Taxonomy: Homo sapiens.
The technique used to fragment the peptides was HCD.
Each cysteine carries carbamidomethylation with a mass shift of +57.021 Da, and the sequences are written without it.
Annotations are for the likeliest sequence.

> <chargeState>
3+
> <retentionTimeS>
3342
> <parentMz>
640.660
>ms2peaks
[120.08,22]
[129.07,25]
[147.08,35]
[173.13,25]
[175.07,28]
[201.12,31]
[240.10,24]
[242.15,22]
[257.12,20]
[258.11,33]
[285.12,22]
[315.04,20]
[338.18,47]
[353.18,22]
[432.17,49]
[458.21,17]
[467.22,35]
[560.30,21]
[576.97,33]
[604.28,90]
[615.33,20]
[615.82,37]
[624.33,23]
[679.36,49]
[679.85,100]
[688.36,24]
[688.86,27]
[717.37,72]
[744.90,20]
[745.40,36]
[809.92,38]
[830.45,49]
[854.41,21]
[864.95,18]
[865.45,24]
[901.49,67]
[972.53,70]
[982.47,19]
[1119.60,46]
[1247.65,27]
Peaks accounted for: {"338.18": "y2", "467.22": "y3", "604.28": "y4", "717.37": "y5", "830.45": "y6", "901.49": "y7", "972.53": "y8", "1119.60": "y9", "560.30": "y9(2+)", "1247.65": "y10", "624.33": "y10(2+)", "688.36": "y11(2+)", "744.90": "y12(2+)", "175.07": "b2", "432.17": "b4", "615.33": "y10-H2O(2+)", "615.82": "y10-NH3(2+)", "679.36": "y11-H2O(2+)", "679.85": "y11-NH3(2+)", "864.95": "y14-NH3(2+)", "285.12": "b3-H2O", "147.08": "a2", "240.10": "int(QE-H2O)", "242.15": "int(IQ)", "257.12": "int(QQ)", "258.11": "int(QE)", "120.08": "immonium F", "688.86": "y11(2+)+i", "745.40": "y12(2+)+i", "865.45": "y14-NH3(2+)+i"}
Proposed peptides:
1. SSQEIQQFAALLHEYR - firm
Monoisotopic mass: 1918.9537 Da; Share of listed intensity explained: 82%; Bonds covered: 12 of 15; Protein: Cerebral cavernous malformations 2 protein (CCM2, Q9BSQ5); Position in protein: 311-326; Neutral mass: 1918.958 Da